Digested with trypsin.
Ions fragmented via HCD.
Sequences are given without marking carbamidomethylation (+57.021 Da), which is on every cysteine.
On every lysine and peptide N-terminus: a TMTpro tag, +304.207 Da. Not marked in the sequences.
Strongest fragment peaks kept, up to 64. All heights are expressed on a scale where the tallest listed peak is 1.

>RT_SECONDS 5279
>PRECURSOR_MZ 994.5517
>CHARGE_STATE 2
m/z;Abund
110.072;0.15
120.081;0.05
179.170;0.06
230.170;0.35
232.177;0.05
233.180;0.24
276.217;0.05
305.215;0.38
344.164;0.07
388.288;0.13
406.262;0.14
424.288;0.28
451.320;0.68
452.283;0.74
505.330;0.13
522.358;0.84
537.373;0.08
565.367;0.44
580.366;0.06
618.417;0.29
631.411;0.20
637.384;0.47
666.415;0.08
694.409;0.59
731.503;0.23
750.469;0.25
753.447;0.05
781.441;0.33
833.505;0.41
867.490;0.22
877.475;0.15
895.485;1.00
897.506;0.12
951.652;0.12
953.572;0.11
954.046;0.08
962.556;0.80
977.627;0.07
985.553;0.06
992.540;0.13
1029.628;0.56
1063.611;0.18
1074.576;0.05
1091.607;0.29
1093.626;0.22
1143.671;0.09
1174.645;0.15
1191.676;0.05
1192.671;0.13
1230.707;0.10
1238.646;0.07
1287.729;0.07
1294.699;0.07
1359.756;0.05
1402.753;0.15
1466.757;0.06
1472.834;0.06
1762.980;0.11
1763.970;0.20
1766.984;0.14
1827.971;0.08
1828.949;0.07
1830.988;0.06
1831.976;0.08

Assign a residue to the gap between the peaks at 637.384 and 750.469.
Here the gap is 113.085, a match for leucine or isoleucine (L/I) with its residue mass of 113.084.

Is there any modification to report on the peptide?
Yes (oxidation on M8).

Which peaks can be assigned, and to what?
mz,ion
451.320,y1 +K
522.358,y2 +A
637.384,y3 +D
750.469,y4 +I
897.506,y5 +M(+15.99)
1093.626,y7 +PV
1294.699,y9 +SN
452.283,b1 +F
565.367,b2 +L
694.409,b3 +E
781.441,b4 +S
895.485,b5 +N
992.540,b6 +P
1091.607,b7 +V
1238.646,b8 +M(+15.99)
1466.757,b10 +ID
505.330,y2-NH3
833.505,y5-CH4SO
1029.628,y7-CH4SO
1143.671,y8-CH4SO
1230.707,y9-CH4SO
1472.834,y11-CH4SO
877.475,b5-H2O
1074.576,b7-NH3
1174.645,b8-CH4SO
1287.729,b9-CH4SO
1402.753,b10-CH4SO
424.288,a1
537.373,a2
666.415,a3
753.447,a4
867.490,a5
1063.611,a7
962.556,p-CH4SO²⁺
985.553,p-H2O²⁺
344.164,PVM(+15.99) internal
120.081,immonium F
305.215,tag ion

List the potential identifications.
1. FLESNPVM(+15.99)IDAK	99%

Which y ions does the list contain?
y1, y2, y3, y4, y5, y7 and y9.

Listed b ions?
b1, b2, b3, b4, b5, b6, b7, b8 and b10.

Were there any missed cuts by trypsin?
No missed cleavages.